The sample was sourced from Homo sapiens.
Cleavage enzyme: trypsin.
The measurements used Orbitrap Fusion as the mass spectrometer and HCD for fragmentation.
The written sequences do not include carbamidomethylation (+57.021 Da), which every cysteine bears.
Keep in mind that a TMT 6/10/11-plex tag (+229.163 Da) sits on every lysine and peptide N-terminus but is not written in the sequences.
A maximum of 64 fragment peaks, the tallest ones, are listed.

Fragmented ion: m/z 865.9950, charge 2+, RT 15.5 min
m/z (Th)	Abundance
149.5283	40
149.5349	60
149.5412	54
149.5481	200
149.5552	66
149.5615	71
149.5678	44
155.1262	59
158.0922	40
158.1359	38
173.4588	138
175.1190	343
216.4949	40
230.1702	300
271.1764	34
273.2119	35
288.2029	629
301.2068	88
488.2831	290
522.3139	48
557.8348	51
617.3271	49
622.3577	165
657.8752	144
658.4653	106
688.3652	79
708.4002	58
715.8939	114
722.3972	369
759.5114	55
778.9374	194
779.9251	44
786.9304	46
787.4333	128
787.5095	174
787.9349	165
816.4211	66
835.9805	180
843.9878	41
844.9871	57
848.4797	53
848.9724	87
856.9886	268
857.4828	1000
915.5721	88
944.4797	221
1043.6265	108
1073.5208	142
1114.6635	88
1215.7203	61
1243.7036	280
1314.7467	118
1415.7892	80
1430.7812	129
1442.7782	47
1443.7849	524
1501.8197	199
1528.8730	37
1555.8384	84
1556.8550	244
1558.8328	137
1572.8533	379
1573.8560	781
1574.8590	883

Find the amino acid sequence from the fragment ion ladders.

A neutral mass of 1729.975 Da follows from the precursor at m/z 865.9950 with charge 2+.

For the y series, read from the C-terminus and start from water plus a proton (19.018):
y1 175.1190: +156.1012 = R
y2 288.2029: +113.0839 = L/I
y4 488.2831: +200.0802 = a mass that would fit A + E
y5 617.3271: +129.0440 = E
y6 688.3652: +71.0381 = A
y7 816.4211: +128.0559 = Q
y8 944.4797: +128.0586 = Q
y9 1073.5208: +129.0411 = E
y10 1430.7812: +357.2604 = K(+229.16)
Gap from the last y ion to MH+: 300.20 = A with the terminal +229.16

From a start of one proton (1.007), the b ions read from the N-terminal end:
b1 301.2068: +300.1995 = A with the terminal +229.16
b2 658.4653: +357.2585 = K(+229.16)
b3 787.5095: +129.0442 = E
b4 915.5721: +128.0626 = Q
b5 1043.6265: +128.0544 = Q
b6 1114.6635: +71.0370 = A
b7 1243.7036: +129.0401 = E
b8 1314.7467: +71.0431 = A
b9 1443.7849: +129.0382 = E
From the final b ion to the full peptide (MH+, water subtracted): 269.19 = a mass that would fit L/I + R

The sequence assigned to this spectrum is AKEQQAEAELR, and its computed mass is 1729.973 Da. The ladders do not distinguish L from I.

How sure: near certain, 99%
Interpreted peaks: 857.4828 is precursor-NH3++, 288.2029 is y2, 1443.7849 is b9, 722.3972 is b9++, 175.1190 is y1, 230.1702 is whole tag, 488.2831 is y4, 1243.7036 is b7, 856.9886 is precursor-H2O++, 944.4797 is y8, 778.9374 is b10++, 787.5095 is b3, 622.3577 is b7++, 657.8752 is b8++, 1073.5208 is y9, 1430.7812 is y10, 1314.7467 is b8, 715.8939 is y10++, 1043.6265 is b5, 658.4653 is b2, 301.2068 is b1, 1114.6635 is b6, 915.5721 is b4, 1415.7892 is a9, 688.3652 is y6, 816.4211 is y7, 759.5114 is a3, 557.8348 is b6++, 617.3271 is y5, 522.3139 is b5++, 158.0922 is y1-NH3, 273.2119 is a1, 271.1764 is y2-NH3